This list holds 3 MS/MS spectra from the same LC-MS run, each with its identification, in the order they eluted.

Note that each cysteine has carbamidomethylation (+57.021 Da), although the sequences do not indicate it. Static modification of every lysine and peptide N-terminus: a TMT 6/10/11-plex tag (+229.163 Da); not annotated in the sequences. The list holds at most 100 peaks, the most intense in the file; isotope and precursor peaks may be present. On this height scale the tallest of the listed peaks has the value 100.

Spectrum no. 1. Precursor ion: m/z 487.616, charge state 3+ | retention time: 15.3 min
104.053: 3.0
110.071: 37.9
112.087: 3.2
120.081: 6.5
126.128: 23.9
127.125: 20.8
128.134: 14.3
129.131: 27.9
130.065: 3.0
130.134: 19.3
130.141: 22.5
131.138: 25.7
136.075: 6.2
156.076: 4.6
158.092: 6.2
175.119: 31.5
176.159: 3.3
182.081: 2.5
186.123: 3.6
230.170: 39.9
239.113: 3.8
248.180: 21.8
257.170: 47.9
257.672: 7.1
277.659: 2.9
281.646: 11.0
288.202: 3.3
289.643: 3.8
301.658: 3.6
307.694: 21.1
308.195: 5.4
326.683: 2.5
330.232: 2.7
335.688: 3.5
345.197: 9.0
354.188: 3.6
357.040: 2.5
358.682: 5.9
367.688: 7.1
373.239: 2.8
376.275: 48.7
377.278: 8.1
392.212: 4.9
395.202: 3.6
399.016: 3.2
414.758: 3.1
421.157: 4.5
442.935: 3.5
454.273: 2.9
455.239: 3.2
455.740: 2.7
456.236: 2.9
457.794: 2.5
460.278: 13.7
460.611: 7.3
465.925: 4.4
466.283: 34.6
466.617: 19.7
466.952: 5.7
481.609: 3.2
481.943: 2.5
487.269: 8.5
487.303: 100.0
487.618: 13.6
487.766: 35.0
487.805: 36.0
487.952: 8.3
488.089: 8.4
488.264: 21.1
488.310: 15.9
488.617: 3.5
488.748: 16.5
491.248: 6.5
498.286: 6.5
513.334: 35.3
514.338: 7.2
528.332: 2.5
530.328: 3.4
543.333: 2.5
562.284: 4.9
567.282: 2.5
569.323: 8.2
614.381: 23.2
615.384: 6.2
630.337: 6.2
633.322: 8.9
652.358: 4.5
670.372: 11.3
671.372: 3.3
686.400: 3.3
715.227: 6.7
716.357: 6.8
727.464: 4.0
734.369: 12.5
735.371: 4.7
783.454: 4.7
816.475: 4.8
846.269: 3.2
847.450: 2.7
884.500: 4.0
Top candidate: M(+15.99)NAATLTHK (confidence 0.99)
Theoretical neutral mass: 1459.8223 Da | Bond coverage: 7 of 8
Fragment ions: {"376.275": "y1", "513.334": "y2", "257.170": "y2++", "614.381": "y3", "307.694": "y3++", "727.464": "y4", "414.758": "y5++", "491.248": "b2", "562.284": "b3", "633.322": "b4", "734.369": "b5", "847.450": "b6", "498.286": "b3-CH4SO", "569.323": "b4-CH4SO", "670.372": "b5-CH4SO", "716.357": "b5-H2O", "783.454": "b6-CH4SO", "884.500": "b7-CH4SO", "466.283": "precursor-CH4SO+++", "481.609": "precursor-H2O+++", "104.053": "immonium M", "110.071": "immonium H", "230.170": "cleaved tag", "126.128": "reporter ion", "127.125": "reporter ion", "128.134": "reporter ion", "129.131": "reporter ion", "130.134": "reporter ion", "130.141": "reporter ion", "131.138": "reporter ion", "257.672": "y2++ 13C", "308.195": "y3++ 13C", "377.278": "y1 13C", "466.617": "precursor-CH4SO+++ 13C", "466.952": "precursor-CH4SO+++ 13C2", "481.943": "precursor-H2O+++ 13C", "514.338": "y2 13C", "615.384": "y3 13C", "671.372": "b5-CH4SO 13C", "735.371": "b5 13C"}

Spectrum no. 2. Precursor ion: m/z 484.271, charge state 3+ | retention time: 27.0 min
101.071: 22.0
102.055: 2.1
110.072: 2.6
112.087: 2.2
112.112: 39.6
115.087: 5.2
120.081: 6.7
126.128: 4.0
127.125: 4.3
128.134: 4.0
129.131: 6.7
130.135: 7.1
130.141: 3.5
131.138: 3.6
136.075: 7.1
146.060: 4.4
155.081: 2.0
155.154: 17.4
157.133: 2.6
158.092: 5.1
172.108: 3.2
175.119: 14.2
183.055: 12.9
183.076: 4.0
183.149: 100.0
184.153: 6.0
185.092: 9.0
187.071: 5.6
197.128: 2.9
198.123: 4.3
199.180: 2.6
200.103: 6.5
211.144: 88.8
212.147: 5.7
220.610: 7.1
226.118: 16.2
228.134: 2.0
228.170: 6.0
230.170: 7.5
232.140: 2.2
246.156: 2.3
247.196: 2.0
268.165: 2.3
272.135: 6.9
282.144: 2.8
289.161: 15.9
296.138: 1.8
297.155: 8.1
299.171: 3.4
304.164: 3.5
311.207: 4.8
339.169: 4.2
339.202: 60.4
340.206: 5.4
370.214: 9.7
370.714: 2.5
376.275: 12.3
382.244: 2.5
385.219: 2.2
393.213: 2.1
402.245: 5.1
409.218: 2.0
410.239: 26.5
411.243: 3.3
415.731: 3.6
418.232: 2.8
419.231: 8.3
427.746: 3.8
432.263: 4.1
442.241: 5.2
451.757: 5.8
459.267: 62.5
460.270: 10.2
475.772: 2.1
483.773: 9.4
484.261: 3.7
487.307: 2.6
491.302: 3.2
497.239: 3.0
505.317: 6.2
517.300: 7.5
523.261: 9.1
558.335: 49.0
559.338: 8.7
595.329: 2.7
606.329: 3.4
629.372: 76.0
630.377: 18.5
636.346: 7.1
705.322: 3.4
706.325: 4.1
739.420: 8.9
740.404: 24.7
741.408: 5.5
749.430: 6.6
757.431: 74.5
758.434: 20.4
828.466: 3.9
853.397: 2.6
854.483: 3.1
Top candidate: GMVLSQDDK (confidence 0.85)
Theoretical neutral mass: 1449.7903 Da | Bond coverage: 5 of 8
Fragment ions: {"376.275": "y1", "491.302": "y2", "246.156": "y2++", "606.329": "y3", "418.232": "b2", "517.300": "b3", "101.071": "immonium Q", "230.170": "cleaved tag", "126.128": "reporter ion", "127.125": "reporter ion", "128.134": "reporter ion", "129.131": "reporter ion", "130.135": "reporter ion", "130.141": "reporter ion", "131.138": "reporter ion"}

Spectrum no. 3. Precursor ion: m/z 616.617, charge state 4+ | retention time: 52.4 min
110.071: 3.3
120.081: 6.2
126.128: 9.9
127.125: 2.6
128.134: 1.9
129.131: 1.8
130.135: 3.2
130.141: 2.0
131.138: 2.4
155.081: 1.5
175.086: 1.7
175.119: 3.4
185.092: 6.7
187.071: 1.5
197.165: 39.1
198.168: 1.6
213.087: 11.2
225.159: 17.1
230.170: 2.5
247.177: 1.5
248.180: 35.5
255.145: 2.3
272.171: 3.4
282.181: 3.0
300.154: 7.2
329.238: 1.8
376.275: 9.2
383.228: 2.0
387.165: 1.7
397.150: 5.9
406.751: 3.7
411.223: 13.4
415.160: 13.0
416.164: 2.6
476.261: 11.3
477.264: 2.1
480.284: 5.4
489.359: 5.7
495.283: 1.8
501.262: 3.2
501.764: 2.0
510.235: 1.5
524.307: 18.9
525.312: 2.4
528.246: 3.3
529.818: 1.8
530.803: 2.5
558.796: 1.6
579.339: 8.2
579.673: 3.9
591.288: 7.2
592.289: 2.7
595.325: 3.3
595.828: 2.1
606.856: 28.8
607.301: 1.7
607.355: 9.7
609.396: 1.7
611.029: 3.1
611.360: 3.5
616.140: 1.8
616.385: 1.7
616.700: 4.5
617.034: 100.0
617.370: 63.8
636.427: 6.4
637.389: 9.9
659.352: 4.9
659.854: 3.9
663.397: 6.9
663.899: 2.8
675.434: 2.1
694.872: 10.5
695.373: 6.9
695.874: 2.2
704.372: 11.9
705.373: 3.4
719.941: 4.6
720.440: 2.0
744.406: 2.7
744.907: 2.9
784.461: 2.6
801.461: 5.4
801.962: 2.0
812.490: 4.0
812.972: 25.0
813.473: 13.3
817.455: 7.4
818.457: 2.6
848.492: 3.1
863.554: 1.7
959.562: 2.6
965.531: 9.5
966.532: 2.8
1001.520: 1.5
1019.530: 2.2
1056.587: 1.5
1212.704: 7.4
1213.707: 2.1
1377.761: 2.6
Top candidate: VPPHSLEAEQAVLGGIFIK (confidence 0.90)
Theoretical neutral mass: 2462.4303 Da | Bond coverage: 11 of 18
Fragment ions: {"376.275": "y1", "489.359": "y2", "636.427": "y3", "863.554": "y6", "329.238": "b1", "495.283": "b7++", "530.803": "b8++", "595.325": "b9++", "659.352": "b10++", "694.872": "b11++", "744.406": "b12++", "110.071": "immonium H", "120.081": "immonium F", "230.170": "cleaved tag", "126.128": "reporter ion", "127.125": "reporter ion", "128.134": "reporter ion", "129.131": "reporter ion", "130.135": "reporter ion", "130.141": "reporter ion", "131.138": "reporter ion", "595.828": "b9++ 13C", "659.854": "b10++ 13C", "695.373": "b11++ 13C", "695.874": "b11++ 13C2", "744.907": "b12++ 13C"}

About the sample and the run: The biological material was derived from Oceanidesulfovibrio marinus. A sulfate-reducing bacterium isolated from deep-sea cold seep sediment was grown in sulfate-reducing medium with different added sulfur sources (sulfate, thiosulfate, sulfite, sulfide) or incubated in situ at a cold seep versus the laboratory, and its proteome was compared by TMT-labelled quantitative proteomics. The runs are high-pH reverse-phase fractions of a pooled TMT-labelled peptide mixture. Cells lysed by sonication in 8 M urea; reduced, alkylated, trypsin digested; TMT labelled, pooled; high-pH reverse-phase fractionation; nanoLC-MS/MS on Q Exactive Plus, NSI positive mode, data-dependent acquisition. Sample details: run type: fraction series; strain: CS1; material: cells. Proteins were proteolysed with trypsin. Tandem mass spectra were obtained on Q Exactive Plus by means of HCD fragmentation.